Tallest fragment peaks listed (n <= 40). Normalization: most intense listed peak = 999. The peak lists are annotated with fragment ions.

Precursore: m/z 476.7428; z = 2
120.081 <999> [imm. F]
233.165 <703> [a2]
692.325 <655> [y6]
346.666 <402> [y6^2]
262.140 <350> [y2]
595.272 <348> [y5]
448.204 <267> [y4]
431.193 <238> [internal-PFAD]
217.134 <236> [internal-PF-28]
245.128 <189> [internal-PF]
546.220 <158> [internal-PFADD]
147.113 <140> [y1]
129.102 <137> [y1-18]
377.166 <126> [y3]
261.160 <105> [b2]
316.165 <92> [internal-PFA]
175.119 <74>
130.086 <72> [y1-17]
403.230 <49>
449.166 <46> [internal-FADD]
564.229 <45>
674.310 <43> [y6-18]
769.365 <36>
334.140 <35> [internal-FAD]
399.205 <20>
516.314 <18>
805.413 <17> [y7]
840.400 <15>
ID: FLPFADDK
Match confidence: 0.99
Modified residues: none
Molecular formula: C46H65N9O13
Monoisotopic mass: 951.4702 Da
Explained intensity: 95%
Bonds covered: 7 of 7
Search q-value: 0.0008
Source protein: X-ray repair cross-complementing protein 6 (XRCC6, P12956)
Protein's organism: Homo sapiens
Specificity: one end was not made by the enzyme

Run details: The sample was prepared from Homo sapiens. The sample: strain: MDA-MB-231; material: cell lysate; extract: RNA pull-down with biotinylated antisense probe, on-bead tryptic digest. Digestion enzyme: trypsin. How were the spectra acquired? On Orbitrap Exploris 480, using HCD.